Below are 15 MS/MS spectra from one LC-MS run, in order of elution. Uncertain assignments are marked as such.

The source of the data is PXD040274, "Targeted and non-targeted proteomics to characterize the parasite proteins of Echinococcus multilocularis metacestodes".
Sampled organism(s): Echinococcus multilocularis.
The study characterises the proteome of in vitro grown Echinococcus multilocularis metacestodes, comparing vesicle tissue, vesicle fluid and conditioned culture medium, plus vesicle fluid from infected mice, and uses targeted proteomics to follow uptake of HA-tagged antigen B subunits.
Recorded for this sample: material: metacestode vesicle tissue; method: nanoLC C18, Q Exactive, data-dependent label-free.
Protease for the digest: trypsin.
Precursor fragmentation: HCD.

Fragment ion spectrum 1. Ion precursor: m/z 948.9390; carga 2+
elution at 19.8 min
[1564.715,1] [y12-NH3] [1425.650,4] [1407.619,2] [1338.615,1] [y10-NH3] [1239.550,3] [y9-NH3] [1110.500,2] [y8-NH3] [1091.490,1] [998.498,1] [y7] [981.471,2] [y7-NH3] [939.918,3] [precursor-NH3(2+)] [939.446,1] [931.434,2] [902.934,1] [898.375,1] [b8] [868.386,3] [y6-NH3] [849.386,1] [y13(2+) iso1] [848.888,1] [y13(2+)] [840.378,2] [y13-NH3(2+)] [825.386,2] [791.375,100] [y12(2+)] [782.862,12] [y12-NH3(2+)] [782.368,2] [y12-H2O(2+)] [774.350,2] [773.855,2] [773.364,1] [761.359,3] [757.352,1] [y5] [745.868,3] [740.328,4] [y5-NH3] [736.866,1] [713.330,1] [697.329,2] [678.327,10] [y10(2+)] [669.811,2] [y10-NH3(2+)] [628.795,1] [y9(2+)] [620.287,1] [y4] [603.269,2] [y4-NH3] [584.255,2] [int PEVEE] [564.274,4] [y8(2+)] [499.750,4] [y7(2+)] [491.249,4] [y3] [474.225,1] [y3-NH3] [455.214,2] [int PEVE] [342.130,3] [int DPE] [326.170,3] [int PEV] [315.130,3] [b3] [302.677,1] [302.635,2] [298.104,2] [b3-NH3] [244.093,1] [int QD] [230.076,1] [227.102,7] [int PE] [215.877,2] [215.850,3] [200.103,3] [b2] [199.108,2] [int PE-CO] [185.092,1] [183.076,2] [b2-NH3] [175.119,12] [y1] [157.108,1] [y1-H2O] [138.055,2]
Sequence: AQDPEVEELQHEC(+57.02)RR isolated at M+1
Match confidence: 0.99
Backbone bonds with an ion: 10 of 14
Protein match: Regulator of microtubule dynamics protein 1 (EmuJ_000907600, A0A068Y9G2)

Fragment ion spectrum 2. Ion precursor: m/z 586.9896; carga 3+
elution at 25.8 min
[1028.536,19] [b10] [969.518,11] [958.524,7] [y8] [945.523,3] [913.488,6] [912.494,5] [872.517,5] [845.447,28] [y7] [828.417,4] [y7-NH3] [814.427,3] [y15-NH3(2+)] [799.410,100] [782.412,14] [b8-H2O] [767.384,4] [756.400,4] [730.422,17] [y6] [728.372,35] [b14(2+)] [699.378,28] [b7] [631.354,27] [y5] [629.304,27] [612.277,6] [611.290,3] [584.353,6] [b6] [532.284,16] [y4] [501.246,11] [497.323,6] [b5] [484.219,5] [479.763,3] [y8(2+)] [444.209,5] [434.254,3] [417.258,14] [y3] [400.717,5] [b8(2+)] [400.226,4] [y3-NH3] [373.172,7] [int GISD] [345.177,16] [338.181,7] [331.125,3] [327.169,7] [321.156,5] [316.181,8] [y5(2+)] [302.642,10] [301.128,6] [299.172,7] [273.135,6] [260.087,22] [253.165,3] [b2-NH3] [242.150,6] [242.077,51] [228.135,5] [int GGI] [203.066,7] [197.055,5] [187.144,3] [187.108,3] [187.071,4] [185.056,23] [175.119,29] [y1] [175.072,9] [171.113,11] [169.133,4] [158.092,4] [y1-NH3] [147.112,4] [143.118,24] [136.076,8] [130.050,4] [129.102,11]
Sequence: LRGGISDTLDVVDNKR isolated at M+1
Match confidence: 0.99
Backbone bonds with an ion: 11 of 15
Protein match: KH domain containing RNA binding signal (EmuJ_000507000, A0A068XZB5)

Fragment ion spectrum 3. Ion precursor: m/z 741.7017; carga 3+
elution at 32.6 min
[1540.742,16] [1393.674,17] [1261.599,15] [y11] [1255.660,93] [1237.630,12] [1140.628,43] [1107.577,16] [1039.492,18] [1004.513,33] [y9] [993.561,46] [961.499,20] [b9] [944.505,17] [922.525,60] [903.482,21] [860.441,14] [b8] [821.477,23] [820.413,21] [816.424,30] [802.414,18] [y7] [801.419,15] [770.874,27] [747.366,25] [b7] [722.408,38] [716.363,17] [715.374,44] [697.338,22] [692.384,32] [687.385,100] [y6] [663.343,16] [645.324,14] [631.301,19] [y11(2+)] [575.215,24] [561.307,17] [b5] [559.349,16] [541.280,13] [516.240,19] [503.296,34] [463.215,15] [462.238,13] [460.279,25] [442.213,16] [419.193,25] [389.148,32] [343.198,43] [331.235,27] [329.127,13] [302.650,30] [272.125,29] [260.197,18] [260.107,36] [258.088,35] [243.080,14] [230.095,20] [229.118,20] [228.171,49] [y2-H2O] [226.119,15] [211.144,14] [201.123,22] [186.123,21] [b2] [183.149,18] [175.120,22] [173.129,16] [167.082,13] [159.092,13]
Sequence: GKFIDGEITPC(+57.02)TTDPC(+57.02)ALVK isolated at M+1
Match confidence: 0.90
Backbone bonds with an ion: 8 of 19
Protein match: Niemann Pick C2 protein (EmuJ_000682900, A0A068Y3I0)

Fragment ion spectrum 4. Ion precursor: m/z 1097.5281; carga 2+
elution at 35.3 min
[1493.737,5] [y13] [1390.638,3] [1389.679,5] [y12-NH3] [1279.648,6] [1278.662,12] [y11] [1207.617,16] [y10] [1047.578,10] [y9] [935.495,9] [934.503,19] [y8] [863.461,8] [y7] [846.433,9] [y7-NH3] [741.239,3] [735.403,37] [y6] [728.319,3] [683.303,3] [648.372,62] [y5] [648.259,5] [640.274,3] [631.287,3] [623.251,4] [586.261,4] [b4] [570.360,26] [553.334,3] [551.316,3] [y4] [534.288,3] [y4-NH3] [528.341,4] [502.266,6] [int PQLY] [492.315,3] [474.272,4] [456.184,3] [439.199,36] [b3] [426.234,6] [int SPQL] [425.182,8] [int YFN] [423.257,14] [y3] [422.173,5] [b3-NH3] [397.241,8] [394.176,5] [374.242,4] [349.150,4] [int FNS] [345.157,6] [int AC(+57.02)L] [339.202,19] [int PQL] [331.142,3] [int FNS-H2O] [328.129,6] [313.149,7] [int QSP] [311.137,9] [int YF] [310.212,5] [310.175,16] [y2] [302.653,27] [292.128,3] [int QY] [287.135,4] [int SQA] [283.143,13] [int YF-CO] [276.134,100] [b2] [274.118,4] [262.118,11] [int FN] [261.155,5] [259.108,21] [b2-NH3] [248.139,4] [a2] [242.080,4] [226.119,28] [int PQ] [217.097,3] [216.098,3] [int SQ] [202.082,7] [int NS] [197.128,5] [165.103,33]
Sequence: FQYFNSQAC(+57.02)LAQSPQLYK isolated at M+1
Match confidence: 0.99
Backbone bonds with an ion: 14 of 17
Protein match: Aspartate--tRNA ligase, cytoplasmic (EmuJ_000777100, A0A068YAA8)

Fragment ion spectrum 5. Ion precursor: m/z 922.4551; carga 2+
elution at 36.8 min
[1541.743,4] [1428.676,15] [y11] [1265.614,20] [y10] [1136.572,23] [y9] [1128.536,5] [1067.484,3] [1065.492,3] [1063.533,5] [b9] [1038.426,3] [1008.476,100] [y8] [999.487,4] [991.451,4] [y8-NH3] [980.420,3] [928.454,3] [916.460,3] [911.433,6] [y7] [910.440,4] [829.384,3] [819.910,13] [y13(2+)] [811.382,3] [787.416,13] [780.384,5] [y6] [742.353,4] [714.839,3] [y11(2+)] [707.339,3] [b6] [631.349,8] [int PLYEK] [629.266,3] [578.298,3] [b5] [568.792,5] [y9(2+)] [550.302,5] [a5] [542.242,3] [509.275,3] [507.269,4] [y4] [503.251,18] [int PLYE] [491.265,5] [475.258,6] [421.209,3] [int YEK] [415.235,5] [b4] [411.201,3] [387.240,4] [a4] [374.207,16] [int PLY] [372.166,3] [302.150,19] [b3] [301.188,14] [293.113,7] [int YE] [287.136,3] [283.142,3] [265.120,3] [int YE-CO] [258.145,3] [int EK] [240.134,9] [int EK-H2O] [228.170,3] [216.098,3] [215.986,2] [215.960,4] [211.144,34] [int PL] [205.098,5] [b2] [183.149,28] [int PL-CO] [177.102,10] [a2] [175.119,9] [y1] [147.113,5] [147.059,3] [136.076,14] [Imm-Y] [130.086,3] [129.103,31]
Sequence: GFPLYEKPMC(+57.02)INFAR isolated at M+1
Match confidence: 0.99
Backbone bonds with an ion: 10 of 14
Protein match: U1 small nuclear ribonucleoprotein a (EmuJ_001138100, A0A068YGD2)

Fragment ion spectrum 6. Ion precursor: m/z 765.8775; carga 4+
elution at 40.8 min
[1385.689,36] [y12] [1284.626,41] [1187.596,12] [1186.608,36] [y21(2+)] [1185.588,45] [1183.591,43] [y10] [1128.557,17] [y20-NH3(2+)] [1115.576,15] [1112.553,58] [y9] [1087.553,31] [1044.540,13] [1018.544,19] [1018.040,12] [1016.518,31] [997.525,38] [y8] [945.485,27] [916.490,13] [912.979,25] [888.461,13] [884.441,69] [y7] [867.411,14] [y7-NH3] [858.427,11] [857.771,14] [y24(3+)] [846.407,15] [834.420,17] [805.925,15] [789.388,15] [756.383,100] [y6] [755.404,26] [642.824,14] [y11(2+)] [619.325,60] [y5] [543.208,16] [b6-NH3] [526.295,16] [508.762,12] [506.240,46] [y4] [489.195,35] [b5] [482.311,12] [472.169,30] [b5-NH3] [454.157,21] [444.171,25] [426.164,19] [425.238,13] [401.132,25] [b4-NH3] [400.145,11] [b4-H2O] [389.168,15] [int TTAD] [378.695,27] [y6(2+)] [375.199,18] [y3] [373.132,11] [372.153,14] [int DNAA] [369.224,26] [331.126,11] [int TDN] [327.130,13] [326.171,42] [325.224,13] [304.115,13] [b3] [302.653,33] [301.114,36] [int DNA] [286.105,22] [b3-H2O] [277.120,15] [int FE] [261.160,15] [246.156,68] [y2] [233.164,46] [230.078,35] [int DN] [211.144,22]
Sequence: STDNAAAGVARPSTFEVTTADLQHLMEAR isolated at M+1
Match confidence: 0.99
Backbone bonds with an ion: 14 of 28
Protein match: Calcium-transporting ATPase (EmuJ_001191500, A0A068XUQ1)

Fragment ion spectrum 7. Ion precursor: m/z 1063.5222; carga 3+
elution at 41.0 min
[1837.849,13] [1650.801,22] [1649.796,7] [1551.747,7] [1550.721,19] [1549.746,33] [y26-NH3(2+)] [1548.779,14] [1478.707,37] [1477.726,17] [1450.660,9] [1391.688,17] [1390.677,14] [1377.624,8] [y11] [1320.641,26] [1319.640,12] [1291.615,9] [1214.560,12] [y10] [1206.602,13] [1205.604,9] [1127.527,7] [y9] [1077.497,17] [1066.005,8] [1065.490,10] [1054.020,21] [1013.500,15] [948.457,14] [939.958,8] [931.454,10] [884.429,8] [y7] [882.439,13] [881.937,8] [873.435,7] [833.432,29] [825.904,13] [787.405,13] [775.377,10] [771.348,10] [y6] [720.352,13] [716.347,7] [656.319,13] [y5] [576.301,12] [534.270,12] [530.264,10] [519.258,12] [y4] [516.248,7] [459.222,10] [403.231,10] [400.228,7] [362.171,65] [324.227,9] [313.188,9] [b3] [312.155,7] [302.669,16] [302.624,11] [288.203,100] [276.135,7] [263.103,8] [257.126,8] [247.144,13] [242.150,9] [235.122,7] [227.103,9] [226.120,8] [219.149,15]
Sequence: ALQQFQPHGPLVNSEYYSGWLDHWGEK isolated at M+2
Match confidence: 0.80
Runners-up: ALQQFQPHGPLVN(+0.98)SEYYSGWLDHWGEK isolated at M+1, probability 0.05
Protein match: Beta-galactosidase (EmuJ_000741700, A0A068Y5S4)

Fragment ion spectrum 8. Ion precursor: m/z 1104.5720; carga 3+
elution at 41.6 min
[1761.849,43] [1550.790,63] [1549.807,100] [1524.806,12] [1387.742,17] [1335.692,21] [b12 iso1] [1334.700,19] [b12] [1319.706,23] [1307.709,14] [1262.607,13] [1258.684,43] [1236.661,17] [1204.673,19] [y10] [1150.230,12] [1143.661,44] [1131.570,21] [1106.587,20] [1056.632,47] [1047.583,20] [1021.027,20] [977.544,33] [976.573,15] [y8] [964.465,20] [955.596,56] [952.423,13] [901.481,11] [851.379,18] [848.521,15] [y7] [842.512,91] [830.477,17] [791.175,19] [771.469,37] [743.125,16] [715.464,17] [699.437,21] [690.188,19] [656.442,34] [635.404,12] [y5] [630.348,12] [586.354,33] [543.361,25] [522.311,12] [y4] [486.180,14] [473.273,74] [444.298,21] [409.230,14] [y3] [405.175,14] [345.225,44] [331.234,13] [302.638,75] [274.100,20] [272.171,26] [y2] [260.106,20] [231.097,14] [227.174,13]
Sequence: SLSLERPFAAYVPEDSDNIEVQVNLIHPR isolated at M+3
Match confidence: 0.90
Backbone bonds with an ion: 8 of 28
Protein match: Enhancer of mRNA decapping protein 4 (A0A068Y1V6)

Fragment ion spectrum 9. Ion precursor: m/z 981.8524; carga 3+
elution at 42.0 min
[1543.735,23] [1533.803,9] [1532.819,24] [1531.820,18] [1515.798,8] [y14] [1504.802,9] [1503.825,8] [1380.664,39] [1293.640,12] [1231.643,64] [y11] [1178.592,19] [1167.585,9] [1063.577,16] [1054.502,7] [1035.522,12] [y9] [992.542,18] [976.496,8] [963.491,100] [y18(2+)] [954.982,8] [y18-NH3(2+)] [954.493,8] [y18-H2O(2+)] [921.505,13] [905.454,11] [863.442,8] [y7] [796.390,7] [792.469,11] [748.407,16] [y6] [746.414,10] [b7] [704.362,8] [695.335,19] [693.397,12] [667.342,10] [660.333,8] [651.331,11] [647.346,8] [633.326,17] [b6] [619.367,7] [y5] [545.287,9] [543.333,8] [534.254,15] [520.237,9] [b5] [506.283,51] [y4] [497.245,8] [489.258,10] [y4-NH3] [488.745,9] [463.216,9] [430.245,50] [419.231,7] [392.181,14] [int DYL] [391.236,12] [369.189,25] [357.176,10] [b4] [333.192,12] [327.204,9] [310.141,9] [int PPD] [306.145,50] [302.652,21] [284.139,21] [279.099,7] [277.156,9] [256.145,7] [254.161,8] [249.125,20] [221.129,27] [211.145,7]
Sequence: AAVDYLIAVTPPDTGNLPVATDELPPHR isolated at M+1
Match confidence: 0.90
Backbone bonds with an ion: 12 of 27
Protein match: Lancl1 protein (A0A068Y2D6)

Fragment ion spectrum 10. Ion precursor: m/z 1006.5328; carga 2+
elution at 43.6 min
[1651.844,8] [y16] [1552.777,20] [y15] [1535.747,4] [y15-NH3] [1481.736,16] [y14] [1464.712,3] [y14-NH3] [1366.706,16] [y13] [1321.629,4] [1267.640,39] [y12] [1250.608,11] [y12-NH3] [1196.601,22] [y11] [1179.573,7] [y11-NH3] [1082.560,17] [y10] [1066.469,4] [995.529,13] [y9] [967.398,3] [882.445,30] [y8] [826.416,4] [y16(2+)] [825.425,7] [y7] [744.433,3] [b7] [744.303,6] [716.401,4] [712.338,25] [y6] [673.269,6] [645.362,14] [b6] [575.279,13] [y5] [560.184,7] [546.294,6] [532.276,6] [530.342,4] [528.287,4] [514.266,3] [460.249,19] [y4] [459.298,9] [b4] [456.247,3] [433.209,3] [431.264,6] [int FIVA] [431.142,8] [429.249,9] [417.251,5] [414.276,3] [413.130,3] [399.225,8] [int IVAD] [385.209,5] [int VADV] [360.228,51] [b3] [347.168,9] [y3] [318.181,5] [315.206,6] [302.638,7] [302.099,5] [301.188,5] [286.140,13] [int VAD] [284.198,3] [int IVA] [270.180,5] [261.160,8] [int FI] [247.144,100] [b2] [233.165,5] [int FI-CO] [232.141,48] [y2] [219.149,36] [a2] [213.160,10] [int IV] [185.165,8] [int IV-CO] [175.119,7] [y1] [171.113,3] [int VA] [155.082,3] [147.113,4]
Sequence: VFIVADVANSLGIHDIDGR isolated at M+1
Match confidence: 0.99
Backbone bonds with an ion: 17 of 18
Protein match: Dehydrogenase:reductase SDR family (EmuJ_000410100, A0A068XWW4)

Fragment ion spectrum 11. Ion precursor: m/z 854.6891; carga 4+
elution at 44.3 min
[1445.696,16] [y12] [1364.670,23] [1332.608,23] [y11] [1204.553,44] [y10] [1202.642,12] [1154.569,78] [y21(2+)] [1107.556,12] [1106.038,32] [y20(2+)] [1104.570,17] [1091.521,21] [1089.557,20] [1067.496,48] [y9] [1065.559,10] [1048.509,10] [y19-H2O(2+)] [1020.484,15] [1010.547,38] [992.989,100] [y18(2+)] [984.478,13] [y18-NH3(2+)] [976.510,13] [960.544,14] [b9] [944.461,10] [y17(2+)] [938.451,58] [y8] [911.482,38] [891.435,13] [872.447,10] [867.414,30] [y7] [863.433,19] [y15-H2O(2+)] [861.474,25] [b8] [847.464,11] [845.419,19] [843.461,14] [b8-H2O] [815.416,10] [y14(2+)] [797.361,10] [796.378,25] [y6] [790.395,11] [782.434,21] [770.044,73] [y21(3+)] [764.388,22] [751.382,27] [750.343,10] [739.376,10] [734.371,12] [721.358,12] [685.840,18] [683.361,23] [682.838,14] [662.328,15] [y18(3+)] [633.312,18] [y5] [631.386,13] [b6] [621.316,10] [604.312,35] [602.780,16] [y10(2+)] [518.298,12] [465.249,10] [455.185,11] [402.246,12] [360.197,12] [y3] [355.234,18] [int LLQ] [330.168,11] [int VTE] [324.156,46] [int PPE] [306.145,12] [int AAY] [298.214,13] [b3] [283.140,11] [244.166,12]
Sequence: LLAAYVTEVFPPEPGSNALLQHEAAYC(+57.02)LGQR isolated at M+1
Match confidence: 0.99
Backbone bonds with an ion: 18 of 30
Protein match: Deoxyhypusine hydroxylase (A0A068Y6U4)

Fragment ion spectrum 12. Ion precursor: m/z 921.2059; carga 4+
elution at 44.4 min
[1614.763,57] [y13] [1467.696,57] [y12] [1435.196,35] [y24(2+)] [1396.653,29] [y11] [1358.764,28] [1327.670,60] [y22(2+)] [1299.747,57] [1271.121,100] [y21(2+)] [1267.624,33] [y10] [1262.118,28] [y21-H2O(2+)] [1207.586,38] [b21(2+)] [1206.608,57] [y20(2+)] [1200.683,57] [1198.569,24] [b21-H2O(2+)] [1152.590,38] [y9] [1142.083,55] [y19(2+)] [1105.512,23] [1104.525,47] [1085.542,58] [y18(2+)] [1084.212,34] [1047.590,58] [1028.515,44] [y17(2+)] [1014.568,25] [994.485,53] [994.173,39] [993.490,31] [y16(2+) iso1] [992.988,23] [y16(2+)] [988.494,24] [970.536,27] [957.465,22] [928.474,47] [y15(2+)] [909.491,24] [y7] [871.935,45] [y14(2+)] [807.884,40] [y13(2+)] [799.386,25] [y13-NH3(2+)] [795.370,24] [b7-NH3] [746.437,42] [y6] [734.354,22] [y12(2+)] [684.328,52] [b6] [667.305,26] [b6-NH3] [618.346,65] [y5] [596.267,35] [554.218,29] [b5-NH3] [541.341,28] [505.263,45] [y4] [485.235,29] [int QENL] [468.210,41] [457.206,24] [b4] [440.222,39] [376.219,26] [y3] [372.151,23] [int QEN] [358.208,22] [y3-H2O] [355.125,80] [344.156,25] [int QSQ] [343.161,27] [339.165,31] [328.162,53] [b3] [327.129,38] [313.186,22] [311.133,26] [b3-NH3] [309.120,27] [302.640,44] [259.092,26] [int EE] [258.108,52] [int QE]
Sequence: AQQENLQSQIEELNAEIKFAEDENYKLEQTK isolated at M+1
Match confidence: 0.98
Backbone bonds with an ion: 23 of 30
Protein match: Tropomyosin (EmuJ_000787700, A0A068Y6X9)

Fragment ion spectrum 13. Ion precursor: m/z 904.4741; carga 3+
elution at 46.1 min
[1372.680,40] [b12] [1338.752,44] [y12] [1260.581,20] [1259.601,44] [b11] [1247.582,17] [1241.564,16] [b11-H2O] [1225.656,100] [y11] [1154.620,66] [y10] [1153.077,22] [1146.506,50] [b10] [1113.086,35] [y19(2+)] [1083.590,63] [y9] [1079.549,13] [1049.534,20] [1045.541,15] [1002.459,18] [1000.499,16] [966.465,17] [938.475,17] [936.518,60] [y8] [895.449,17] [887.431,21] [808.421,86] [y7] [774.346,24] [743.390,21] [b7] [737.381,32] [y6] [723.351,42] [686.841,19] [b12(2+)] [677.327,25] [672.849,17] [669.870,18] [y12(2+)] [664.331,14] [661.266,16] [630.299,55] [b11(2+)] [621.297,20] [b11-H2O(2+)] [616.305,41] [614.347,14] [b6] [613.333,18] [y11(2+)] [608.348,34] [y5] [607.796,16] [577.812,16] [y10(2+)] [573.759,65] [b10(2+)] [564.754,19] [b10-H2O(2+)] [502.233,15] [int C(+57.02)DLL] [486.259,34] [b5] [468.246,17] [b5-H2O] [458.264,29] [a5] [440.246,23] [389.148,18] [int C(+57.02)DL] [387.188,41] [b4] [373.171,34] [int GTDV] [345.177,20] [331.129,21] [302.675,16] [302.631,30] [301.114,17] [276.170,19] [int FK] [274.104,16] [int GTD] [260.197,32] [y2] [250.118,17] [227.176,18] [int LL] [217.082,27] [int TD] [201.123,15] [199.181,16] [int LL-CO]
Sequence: IGTDVKEQC(+57.02)DLLIAAFKAESNFIK isolated at M+1
Match confidence: 0.99
Backbone bonds with an ion: 15 of 23
Protein match: Adenylyl cyclase-associated protein (EmuJ_000897100, A0A068YG57)

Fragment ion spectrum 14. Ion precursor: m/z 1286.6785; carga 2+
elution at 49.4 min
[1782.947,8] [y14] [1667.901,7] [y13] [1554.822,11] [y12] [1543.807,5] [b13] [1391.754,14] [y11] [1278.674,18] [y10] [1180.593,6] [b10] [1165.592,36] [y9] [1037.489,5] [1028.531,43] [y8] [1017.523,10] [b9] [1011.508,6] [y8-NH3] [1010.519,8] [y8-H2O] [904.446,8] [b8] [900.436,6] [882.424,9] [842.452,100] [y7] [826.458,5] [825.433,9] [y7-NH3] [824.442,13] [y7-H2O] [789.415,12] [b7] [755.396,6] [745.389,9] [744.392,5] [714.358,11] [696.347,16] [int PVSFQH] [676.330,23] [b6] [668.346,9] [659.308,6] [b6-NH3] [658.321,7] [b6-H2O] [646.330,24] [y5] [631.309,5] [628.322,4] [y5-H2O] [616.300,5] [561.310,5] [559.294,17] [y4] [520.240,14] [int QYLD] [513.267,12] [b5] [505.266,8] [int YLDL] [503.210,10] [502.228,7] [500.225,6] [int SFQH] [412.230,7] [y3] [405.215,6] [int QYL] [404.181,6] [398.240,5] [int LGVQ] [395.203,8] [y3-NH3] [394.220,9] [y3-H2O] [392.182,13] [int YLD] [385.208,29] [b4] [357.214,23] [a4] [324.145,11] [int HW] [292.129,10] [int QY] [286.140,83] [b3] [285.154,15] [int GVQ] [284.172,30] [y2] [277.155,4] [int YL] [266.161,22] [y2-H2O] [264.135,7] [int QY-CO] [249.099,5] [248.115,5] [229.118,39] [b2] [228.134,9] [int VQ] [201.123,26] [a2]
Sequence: DLGVQYLDLYLIHWPVSFQHK isolated at M+1
Match confidence: 0.99
Backbone bonds with an ion: 17 of 20
Protein match: Aldo keto reductase family 1 member B4 (EmuJ_000156400, A0A087VZW9)

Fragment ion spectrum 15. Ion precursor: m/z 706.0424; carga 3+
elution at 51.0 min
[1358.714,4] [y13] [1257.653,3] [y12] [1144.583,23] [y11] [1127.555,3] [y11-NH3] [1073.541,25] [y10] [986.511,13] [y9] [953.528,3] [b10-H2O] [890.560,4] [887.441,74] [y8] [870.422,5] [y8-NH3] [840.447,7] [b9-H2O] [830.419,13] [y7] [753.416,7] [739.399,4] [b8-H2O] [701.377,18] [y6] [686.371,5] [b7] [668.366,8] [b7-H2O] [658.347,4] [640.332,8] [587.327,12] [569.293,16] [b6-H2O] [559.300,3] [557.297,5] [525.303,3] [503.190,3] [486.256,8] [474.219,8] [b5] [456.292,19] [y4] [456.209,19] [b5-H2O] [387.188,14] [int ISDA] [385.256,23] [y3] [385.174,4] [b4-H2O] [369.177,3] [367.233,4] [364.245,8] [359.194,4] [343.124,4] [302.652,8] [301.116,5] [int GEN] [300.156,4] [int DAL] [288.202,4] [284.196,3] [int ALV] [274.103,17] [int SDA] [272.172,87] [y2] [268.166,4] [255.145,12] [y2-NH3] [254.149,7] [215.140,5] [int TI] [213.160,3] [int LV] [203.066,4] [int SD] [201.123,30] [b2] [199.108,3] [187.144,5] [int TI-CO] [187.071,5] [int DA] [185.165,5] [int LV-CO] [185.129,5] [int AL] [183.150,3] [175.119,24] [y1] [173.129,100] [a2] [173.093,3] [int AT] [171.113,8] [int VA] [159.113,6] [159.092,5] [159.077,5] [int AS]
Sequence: SISDALVATIASVGENMAIPR isolated at M+1
Match confidence: 0.99
Backbone bonds with an ion: 15 of 20
Protein match: Elongation factor Ts, mitochondrial (EmuJ_000126100, A0A087VZ37)